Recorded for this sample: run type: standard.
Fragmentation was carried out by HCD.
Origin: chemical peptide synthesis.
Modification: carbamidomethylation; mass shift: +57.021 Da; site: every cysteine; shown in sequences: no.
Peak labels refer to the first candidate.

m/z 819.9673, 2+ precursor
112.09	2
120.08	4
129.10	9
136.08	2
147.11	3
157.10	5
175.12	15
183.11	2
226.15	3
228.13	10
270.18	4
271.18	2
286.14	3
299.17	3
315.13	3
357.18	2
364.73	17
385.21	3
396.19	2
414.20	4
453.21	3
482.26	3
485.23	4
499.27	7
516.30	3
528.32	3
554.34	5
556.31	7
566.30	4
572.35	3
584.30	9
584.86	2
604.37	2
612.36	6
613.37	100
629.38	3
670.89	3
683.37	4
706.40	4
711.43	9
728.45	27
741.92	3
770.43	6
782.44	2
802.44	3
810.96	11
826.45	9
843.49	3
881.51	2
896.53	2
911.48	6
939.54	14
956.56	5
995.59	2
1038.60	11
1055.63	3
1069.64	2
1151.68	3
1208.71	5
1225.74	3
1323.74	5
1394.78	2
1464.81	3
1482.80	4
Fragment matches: 175.12: y1 +R, 516.30: y4 +GQR, 629.38: y5 +L, 728.45: y6 +V, 843.49: y7 +D, 956.56: y8 +L, 1055.63: y9 +V, 528.32: y9^2+, 584.86: y10^2+ +L, 1225.74: y11 +G, 613.37: y11^2+, 670.89: y12^2+ +D, 706.40: y13^2+ +A, 741.92: y14^2+ +A, 770.43: y15^2+ +G, 157.10: b2 +VG, 228.13: b3 +A, 299.17: b4 +A, 414.20: b5 +D, 584.30: b7 +GL, 683.37: b8 +V, 911.48: b10 +LD, 1464.81: b15, 499.27: y4-NH3, 612.36: y5-NH3, 711.43: y6-NH3, 826.45: y7-NH3, 939.54: y8-NH3, 1038.60: y9-NH3, 1151.68: y10-NH3, 1208.71: y11-NH3, 604.37: y11-H2O^2+, 1323.74: y12-NH3, 1394.78: y13-NH3, 396.19: b5-H2O, 453.21: b6-H2O, 566.30: b7-H2O, 129.10: a2, 271.18: a4, 556.31: a7, 810.96: p-H2O^2+, 270.18: internal-GLV, 286.14: internal-DGL, 315.13: internal-GAAD, 357.18: internal-ADGL, 385.21: internal-DGLV, 112.09: imm. R-NH3
Proposed sequence: VGAADGLVLDVLGQRR
Conf.: 99%
Chemical formula: C70H123N23O22 | Theoretical neutral mass: 1637.9213 Da | Precursor mass error: -0.8 ppm | Cleavages seen: 13 of 15 | Measured neutral mass: 1637.920 Da